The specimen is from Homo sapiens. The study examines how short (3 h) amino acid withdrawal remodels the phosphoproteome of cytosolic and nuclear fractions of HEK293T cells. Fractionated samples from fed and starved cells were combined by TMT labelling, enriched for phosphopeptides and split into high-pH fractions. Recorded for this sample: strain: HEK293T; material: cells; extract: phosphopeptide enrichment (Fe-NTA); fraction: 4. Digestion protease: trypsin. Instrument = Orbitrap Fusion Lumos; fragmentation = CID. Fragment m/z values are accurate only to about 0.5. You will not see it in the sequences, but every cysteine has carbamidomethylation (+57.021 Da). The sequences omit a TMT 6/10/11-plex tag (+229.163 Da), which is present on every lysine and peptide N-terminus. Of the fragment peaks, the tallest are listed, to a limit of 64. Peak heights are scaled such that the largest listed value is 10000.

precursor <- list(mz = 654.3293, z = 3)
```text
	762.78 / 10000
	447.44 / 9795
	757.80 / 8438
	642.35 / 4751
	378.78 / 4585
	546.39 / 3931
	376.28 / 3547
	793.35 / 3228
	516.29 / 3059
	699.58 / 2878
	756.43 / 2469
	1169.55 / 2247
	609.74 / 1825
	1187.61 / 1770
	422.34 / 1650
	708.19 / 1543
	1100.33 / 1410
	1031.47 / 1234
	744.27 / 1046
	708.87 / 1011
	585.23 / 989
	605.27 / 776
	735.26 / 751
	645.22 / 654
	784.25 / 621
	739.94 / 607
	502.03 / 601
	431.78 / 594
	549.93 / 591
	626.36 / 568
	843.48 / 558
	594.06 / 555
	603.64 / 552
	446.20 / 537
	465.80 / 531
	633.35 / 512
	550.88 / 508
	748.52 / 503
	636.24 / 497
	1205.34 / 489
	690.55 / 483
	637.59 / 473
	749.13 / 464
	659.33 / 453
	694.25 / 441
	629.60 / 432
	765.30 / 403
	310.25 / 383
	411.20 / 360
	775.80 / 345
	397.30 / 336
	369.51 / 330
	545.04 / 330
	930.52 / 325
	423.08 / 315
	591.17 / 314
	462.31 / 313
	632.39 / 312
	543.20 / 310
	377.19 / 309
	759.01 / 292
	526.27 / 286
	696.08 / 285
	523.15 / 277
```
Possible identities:
  T(ph)PTSS(ph)PASSPLVAK	likely, 80%
  TPTS(ph)S(ph)PASSPLVAK	unlikely, 5%
Same sequence; the site is what is uncertain.
Protein: Ribosomal RNA processing protein 1 homolog B (RRP1B, Q14684); Residues: 728-741; Species: Homo sapiens; Observed mass: 1959.966 Da
Peaks accounted for, assuming the first: y1 at 376.28 | y2 at 447.44 | y3 at 546.39 | y5 at 756.43 | y5²⁺ at 378.78 | y6 at 843.48 | y6²⁺ at 422.34 | y7 at 930.52 | y7²⁺ at 465.80 | y9²⁺ at 549.93 | y10²⁺ at 633.35 | b1 at 411.20 | b7 at 1031.47 | b7²⁺ at 516.29 | b11²⁺ at 708.19 | b12²⁺ at 757.80 | b13²⁺ at 793.35 | b5-H3PO4 at 765.30 | b8-H2O at 1100.33 | b9-H2O at 1187.61 | b11-H2O²⁺ at 699.58 | b13-H3PO4²⁺ at 744.27 | y1 isotope at 377.19